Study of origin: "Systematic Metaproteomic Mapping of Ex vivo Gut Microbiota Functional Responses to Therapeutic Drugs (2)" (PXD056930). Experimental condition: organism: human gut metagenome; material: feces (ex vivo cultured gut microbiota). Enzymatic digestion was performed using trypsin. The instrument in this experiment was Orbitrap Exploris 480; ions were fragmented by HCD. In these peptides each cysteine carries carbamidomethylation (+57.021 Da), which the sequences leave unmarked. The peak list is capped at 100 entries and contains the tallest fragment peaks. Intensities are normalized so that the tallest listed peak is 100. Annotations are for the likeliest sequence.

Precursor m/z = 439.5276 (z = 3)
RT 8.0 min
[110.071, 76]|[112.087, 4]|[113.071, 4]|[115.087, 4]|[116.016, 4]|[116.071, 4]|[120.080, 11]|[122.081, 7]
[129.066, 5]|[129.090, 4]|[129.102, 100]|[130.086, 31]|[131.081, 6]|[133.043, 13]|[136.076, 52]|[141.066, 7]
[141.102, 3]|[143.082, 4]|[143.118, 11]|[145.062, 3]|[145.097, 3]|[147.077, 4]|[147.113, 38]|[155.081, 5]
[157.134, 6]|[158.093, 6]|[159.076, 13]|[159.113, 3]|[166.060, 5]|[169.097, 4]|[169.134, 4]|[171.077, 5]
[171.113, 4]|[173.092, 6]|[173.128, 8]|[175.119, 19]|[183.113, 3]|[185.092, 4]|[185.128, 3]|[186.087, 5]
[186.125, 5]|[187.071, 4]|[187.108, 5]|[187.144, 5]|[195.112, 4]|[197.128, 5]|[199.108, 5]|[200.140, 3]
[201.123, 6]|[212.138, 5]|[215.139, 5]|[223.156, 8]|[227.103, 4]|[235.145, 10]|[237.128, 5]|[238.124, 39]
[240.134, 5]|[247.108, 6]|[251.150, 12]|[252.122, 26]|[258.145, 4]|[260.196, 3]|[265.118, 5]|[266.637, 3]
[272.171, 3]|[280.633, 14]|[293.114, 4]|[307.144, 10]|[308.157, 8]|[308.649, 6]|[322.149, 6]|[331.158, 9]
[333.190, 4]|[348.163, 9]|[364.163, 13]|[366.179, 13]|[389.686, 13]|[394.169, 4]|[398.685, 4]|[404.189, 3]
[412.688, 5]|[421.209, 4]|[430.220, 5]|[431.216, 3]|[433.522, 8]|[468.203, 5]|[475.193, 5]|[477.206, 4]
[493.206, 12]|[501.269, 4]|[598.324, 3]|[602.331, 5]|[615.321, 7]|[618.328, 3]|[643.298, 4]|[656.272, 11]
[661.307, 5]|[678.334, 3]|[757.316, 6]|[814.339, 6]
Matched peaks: 129.102 y1-H2O+ | 110.071 immonium H | 136.076 immonium Y | 147.113 y1+ | 130.086 y1-NH3+ | 252.122 b4++ | 280.633 b5++ | 364.163 y3+ | 366.179 b3+ | 159.076 internal-GT | 133.043 immonium C(cam) | 251.150 b2+ | 493.206 y4+ | 656.272 y5+ | 307.144 y2+ | 348.163 b3-H2O+ | 331.158 b6++ | 433.522 precursor-H2O+++ | 223.156 a2+ | 141.066 internal-GT-H2O | 322.149 b6-H2O++ | 757.316 y6+ | 131.081 internal-GT-CO | 247.108 y4++ | 814.339 y7+ | 475.193 y4-H2O+ | 265.118 internal-TY | 468.203 b8-H2O++ | 661.307 b6+ | 412.688 b7++ | 293.114 internal-YE | 187.071 internal-EG | 477.206 b8++ | 643.298 b6-H2O+
Peptide matches:
  HLDHGTYEGCK	near certain
Modified residues: only the fixed ones | Molecular formula: C55H81N17O19S | Calculated monoisotopic mass: 1315.5615 Da | Precursor mass error: -0.4 ppm | Share of listed intensity explained: 60% | Cleavages seen: 9 of 10 | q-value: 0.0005 | Observed mass: 1315.561 Da | Peptide ends: one end was not made by the enzyme | Residues the ladder does not order: H1-L2